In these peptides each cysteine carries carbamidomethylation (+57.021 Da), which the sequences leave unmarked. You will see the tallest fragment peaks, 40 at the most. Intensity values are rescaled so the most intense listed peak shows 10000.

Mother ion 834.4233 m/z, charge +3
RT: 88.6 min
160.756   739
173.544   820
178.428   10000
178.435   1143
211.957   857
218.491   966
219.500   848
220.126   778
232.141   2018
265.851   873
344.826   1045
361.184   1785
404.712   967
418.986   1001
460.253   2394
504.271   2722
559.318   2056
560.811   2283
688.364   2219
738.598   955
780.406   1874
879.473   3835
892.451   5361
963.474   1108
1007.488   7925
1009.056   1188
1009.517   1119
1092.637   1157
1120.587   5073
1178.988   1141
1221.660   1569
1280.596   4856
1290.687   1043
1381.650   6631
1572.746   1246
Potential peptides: {"YVFRDVVQITCLDGFEVVEGR": "99%"}
PTMs: only the fixed ones | Precursor mass error: +2.4 ppm
Identified fragments: 232.141 [y2], 361.184 [y3], 460.253 [y4], 504.271 [b8++], 559.318 [y5], 560.811 [b9++], 688.364 [y6], 780.406 [b6], 879.473 [b7], 892.451 [y8], 1007.488 [y9], 1221.660 [b10], 1280.596 [y11], 1381.650 [y12]

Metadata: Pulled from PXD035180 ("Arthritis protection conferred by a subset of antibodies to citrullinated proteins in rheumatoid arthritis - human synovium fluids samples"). organism=Homo sapiens. Sample details: material: synovial fluid, immunoprecipitated; clinical group: rheumatoid arthritis. Cleavage enzyme: trypsin. Fragmentation: HCD; instrument: Orbitrap Fusion Lumos.